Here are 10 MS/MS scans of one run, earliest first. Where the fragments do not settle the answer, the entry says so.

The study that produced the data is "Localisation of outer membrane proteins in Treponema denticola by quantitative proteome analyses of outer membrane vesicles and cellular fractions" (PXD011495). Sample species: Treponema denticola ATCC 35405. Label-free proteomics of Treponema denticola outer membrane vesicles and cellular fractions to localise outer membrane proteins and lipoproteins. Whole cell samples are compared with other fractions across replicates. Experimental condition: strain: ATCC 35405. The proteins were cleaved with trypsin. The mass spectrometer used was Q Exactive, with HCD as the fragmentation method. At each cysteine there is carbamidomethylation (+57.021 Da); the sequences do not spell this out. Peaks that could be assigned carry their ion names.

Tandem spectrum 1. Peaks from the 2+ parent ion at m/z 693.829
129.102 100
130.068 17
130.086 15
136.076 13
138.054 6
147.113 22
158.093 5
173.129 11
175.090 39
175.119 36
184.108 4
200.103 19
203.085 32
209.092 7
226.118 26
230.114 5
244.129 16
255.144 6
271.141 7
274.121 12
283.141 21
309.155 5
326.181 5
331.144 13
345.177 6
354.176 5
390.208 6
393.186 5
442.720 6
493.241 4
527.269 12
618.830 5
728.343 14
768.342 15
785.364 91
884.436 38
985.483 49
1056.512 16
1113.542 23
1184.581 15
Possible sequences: unknown

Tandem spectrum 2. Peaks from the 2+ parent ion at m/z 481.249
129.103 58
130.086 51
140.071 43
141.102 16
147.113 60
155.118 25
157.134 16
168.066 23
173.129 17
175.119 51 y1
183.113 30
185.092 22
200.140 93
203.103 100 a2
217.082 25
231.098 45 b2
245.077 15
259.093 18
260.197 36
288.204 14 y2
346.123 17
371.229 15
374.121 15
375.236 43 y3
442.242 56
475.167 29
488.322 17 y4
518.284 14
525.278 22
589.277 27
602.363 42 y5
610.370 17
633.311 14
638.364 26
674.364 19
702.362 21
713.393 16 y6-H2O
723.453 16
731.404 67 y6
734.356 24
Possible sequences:
#1 TEENISLR, 0.90
Modified residues: none; Matched intensity: 31%; Protein's organism: Treponema denticola; Order not fixed by the main ion series: T1-E2

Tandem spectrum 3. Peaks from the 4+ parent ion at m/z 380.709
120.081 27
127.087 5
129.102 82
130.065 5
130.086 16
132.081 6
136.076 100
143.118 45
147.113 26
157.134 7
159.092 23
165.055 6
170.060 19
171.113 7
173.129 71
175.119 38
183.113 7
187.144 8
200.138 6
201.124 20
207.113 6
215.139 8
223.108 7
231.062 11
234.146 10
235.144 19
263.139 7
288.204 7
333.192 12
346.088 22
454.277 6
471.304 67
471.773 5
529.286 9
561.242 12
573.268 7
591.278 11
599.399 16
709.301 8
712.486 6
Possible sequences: unknown

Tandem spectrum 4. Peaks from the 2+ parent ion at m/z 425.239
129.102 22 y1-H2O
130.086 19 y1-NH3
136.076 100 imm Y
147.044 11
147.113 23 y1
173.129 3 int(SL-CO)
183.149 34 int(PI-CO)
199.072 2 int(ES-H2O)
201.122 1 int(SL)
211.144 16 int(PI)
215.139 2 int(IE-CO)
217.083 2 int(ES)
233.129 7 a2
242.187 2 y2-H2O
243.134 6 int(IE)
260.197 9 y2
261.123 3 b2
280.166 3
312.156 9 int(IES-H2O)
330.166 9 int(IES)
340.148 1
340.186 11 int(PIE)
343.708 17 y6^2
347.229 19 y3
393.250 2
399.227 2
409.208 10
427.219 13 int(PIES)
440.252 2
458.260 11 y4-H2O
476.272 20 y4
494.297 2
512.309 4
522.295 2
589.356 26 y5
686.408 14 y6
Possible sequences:
#1 YPIESLK, 0.98
Modified residues: none; Matched intensity: 91%; Protein's organism: Treponema denticola; Order not fixed by the main ion series: none

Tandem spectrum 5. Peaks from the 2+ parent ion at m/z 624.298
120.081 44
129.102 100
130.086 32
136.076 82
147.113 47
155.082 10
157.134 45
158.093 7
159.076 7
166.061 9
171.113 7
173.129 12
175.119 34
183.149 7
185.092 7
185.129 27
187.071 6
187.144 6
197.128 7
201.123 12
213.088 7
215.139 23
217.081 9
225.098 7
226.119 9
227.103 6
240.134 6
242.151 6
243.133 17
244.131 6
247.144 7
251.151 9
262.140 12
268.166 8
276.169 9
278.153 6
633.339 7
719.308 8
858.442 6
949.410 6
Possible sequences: no reliable match

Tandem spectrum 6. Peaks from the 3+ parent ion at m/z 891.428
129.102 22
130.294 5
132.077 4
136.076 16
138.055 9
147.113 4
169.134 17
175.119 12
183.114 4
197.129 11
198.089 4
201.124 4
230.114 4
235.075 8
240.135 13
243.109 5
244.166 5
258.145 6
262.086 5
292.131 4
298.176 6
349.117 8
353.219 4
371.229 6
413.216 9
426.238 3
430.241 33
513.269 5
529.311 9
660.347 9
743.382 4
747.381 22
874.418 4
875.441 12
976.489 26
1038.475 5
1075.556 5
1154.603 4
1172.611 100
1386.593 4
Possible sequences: no confident match
Seems to contain ions of: EKLSDSSYQSM(ox)NIPVTQSMVPSAR (3+, m/z 891.10): y1 175.119, b2 258.145, b3 371.229, y4 430.241, y5 529.311, y6 660.347, y7 747.381, y8 875.441, y9 976.489, b9 1038.475, y10 1075.556, y11 1172.611, b12 1386.593

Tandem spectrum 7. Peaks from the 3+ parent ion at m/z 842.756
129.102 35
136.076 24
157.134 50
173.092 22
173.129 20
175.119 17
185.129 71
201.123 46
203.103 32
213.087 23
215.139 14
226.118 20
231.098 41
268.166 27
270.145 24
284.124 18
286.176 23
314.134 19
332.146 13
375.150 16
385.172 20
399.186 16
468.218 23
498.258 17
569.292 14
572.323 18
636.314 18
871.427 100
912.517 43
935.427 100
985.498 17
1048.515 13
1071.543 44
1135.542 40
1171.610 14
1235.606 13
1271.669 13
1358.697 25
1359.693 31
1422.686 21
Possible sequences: unknown

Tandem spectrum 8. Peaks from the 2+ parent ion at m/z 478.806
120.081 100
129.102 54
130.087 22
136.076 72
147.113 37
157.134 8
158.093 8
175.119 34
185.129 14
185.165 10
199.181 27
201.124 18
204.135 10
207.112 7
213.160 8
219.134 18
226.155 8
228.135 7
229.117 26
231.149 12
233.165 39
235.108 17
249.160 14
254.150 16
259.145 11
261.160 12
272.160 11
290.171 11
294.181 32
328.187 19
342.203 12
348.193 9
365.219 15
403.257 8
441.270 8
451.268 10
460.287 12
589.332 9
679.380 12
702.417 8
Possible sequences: no peptide assigned

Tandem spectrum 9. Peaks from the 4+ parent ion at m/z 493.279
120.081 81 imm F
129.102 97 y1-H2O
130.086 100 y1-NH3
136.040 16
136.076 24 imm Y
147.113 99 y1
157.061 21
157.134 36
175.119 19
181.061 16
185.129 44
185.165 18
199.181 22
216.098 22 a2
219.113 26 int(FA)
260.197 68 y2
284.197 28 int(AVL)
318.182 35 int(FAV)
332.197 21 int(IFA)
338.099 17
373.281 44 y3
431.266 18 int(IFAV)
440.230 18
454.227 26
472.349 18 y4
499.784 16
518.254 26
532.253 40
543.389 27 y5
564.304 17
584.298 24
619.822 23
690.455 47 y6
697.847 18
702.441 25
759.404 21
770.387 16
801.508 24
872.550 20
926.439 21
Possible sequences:
#1 NEQEYRPLHIFAVLLK, 0.90
Modified residues: none; Matched intensity: 58%; Protein's organism: Treponema denticola; Order not fixed by the main ion series: N1-I10

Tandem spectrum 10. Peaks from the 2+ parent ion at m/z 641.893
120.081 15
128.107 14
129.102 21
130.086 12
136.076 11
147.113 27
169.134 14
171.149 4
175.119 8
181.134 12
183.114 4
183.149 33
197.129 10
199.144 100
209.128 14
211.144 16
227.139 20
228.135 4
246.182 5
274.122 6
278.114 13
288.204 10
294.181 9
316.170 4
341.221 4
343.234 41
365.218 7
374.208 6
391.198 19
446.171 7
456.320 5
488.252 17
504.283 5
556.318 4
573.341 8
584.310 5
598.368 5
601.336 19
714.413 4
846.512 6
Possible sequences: no peptide assigned